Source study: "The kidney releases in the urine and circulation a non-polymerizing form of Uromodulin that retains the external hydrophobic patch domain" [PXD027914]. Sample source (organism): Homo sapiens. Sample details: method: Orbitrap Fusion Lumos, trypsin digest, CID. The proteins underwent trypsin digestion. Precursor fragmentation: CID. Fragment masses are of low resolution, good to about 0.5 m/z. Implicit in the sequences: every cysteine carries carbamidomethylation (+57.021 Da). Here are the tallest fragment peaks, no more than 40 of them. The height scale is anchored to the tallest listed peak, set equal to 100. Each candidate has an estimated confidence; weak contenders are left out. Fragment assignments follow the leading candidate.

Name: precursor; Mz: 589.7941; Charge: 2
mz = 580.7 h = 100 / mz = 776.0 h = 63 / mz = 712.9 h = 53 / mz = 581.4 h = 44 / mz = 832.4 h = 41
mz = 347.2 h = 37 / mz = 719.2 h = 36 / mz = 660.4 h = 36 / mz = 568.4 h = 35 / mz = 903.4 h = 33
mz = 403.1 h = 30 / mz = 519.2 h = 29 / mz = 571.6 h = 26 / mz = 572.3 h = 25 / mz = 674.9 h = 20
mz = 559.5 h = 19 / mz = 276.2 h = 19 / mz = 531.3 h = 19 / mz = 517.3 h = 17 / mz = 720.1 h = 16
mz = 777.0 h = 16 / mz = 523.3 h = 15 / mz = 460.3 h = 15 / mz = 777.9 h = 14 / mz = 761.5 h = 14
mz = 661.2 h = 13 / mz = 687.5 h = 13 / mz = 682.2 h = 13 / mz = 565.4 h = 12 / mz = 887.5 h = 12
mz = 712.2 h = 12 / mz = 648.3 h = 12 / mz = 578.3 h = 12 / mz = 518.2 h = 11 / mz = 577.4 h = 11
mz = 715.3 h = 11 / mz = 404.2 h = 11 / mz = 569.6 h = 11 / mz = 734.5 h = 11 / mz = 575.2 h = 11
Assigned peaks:
276.2,y2+
347.2,y3+
460.3,y4+
519.2,b5+
531.3,y5+
580.7,precursor-H2O++
648.3,b6+
660.4,y6+
661.2,y6+ 13C
719.2,b7+
720.1,b7+ 13C
832.4,b8+
903.4,b9+
First choice: (carb)-FDGGVEAIATR (favoured, 80%); alternatively other (outside chance, 20%)
Observed mass: 1177.574 Da